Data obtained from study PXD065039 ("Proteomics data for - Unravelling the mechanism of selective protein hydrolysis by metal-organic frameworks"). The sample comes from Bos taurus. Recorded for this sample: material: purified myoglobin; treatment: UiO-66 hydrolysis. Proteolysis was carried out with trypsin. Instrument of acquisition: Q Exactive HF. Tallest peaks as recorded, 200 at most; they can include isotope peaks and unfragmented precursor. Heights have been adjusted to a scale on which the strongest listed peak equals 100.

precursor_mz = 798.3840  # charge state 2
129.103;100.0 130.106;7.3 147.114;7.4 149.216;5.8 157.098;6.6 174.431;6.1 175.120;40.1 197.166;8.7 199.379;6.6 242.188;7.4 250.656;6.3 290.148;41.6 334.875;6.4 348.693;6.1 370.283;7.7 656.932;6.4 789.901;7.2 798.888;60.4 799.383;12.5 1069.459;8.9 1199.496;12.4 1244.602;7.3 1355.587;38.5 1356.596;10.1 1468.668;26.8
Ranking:
- KLGVEFDETTADDR (0.90)
Mods: none
Elemental formula: C67H106N18O27
Mass error: +3.7 ppm
Matched intensity: 22%
Cleavages seen: 4 of 13
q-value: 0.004
Fragment ions: 175.120 = y1, 242.188 = b2, 290.148 = y2, 1069.459 = y9